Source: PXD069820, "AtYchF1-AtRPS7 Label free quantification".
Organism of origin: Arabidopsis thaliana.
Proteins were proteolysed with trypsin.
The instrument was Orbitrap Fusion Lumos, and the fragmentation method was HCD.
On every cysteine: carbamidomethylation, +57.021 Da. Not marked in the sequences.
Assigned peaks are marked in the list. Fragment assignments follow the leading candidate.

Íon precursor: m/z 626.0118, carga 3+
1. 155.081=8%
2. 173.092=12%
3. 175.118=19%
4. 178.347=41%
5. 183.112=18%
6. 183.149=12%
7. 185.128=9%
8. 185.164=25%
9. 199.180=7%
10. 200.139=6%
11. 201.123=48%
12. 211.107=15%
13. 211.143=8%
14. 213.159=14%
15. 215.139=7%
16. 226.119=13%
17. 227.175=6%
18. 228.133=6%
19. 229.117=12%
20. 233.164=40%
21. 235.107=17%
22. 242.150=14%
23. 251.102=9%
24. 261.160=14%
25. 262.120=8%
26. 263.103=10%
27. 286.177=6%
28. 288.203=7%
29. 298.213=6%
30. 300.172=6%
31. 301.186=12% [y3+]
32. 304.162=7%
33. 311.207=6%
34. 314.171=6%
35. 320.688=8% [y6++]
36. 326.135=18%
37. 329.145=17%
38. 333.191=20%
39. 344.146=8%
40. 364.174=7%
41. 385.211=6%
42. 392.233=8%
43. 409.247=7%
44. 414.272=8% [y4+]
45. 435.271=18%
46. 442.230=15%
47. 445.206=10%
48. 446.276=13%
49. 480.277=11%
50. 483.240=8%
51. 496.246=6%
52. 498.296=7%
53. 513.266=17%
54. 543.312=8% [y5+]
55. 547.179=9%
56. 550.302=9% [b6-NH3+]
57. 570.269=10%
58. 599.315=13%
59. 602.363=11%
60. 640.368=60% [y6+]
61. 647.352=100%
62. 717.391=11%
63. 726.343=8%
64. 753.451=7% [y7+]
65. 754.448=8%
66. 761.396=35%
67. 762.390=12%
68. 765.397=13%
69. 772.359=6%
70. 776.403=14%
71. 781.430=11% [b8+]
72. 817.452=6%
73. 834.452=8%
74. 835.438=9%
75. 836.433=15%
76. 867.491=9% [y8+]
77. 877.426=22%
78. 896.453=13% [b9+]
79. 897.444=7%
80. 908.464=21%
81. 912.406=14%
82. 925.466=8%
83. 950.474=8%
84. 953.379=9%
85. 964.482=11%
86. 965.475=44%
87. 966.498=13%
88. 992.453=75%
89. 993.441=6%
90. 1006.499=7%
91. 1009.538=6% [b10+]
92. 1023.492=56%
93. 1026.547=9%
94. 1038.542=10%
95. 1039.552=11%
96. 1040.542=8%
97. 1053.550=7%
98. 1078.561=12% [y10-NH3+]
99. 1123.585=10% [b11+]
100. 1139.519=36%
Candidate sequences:
#1 GGPNLKVDDLNLPEIGPK | 90%
PTMs: none; Formula: C83H138N22O27; Calculated mass: 1875.0102 Da; Explained intensity: 12%; Order not fixed by the main ion series: G1-D8, G16-K18
Looks chimeric with: EVDFNPDFIR/2 at m/z 626.31, with y1+ 175.118, b2+ 229.117, y2+ 288.203, b3+ 344.146, y3+ 435.271, y5+ 647.352, y6+ 761.396, y7+ 908.464, y8+ 1023.492